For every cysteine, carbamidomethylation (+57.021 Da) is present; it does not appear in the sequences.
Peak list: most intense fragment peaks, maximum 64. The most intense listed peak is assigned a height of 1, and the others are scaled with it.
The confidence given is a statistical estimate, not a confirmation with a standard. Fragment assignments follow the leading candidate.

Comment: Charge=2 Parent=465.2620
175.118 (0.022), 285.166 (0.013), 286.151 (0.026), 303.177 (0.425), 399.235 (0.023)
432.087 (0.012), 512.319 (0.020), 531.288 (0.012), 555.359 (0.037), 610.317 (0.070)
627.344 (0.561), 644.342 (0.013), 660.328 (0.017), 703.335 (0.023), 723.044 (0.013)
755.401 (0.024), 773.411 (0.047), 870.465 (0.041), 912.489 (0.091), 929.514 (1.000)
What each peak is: 929.514 [precursor]; 627.344 [b(5)]; 303.177 [y(2)]; 610.317 [b(5)-NH3]; 773.411 [y(6)]; 286.151 [y(2)-NH3]; 755.401 [b(6)]; 399.235 [b(3)]; 175.118 [y(1)]; 512.319 [b(4)]; 660.328 [y(5)]; 285.166 [y(2)-H2O]; 531.288 [y(4)]
Peptide: RLELDQR (99%)
Modifications: none
Mass error: +0.5 ppm
Source protein: Glucosidase 2 subunit beta (GCS2beta, Q9VJD1)
Species: Drosophila melanogaster
Precursor neutral mass: 928.509 Da
Order taken from the database: none

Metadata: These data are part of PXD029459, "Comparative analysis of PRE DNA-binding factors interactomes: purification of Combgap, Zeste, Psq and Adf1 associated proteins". Material from Drosophila melanogaster was analysed. Conditions of this sample: strain: S2 cells; material: nuclear extract; extract: immunoprecipitation eluate. Cleaved with trypsin. For these measurements the instrument was Orbitrap Fusion Lumos.